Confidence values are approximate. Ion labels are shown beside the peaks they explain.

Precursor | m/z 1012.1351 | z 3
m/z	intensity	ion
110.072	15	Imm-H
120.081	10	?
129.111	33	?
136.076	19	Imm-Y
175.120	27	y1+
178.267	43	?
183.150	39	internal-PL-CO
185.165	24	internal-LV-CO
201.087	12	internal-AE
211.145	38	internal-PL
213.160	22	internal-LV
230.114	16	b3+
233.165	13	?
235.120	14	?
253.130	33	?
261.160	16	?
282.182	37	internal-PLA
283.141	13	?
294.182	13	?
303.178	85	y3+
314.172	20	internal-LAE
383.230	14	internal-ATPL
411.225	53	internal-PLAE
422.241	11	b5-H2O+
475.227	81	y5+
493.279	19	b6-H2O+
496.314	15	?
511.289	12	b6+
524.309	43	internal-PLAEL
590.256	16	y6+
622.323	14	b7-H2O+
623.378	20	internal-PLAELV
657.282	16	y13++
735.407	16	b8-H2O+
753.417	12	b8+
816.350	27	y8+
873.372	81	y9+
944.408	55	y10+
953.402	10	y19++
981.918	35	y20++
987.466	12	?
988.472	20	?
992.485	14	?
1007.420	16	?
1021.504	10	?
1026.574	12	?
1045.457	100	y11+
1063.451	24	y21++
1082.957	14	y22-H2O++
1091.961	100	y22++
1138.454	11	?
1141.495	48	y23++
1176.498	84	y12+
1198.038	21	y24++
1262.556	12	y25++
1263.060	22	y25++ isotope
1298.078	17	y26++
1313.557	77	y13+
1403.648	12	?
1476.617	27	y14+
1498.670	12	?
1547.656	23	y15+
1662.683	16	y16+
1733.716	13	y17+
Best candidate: GATPLAELVGYGTAADAYHMTAGPEDGDGAR (60%); else GATPIAELVGYGTAADAYHMTAGPEDGDGAR (35%)
Measured neutral mass: 3033.383 Da

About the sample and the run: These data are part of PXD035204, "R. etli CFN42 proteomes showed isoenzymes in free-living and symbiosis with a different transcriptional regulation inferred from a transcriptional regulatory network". Derived from Rhizobium etli CFN 42. Conditions of this sample: strain: CFN42; material: free-living cells; setting: free-living culture; time: 6 h growth; medium: minimal medium with ammonium chloride and succinate. Enzyme used for proteolysis: trypsin. Data were collected with HCD fragmentation on LTQ.